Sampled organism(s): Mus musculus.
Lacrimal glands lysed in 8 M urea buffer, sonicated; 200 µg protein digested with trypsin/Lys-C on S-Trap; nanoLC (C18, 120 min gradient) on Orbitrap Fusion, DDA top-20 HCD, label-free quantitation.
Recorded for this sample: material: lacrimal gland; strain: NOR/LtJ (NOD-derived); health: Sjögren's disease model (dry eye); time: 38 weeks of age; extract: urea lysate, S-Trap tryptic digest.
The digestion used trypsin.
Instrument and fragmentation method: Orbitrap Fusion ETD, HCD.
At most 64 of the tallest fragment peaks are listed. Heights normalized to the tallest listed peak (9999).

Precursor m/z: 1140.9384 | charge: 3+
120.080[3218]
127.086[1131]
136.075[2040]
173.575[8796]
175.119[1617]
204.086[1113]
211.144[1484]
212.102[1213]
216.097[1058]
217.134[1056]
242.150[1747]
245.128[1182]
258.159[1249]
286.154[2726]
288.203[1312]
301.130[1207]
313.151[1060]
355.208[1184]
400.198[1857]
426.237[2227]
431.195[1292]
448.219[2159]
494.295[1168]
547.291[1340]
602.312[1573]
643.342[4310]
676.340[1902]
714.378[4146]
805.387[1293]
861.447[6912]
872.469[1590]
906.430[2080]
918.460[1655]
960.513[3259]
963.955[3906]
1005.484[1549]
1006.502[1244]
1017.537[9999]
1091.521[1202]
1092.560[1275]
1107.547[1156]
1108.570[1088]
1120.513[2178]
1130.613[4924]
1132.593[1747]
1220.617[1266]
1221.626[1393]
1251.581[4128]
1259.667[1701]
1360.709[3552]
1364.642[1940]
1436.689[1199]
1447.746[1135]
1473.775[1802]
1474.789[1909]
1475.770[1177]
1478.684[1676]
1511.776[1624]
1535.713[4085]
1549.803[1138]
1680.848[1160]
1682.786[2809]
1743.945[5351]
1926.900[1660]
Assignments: 120.08 imm(F), 175.12 y1, 216.10 int TGG, 258.16 a2, 286.15 b2, 288.20 y2, 400.20 b3, 431.20 int PAFD, 643.34 y5, 714.38 y6, 861.45 y7, 960.51 y8, 1017.54 y9, 1130.61 y10, 1259.67 y11, 1360.71 y12
Candidate sequences:
1. VWNPAFDVTPHELITGGIITELGVFAPEELR [highly likely, 90%]
PTMs: none; Mass error: +4.9 ppm; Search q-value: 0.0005; From protein: Methylthioribose-1-phosphate isomerase (Mri1, Q9CQT1); Protein's organism: Mus musculus; Observed mass: 3419.793 Da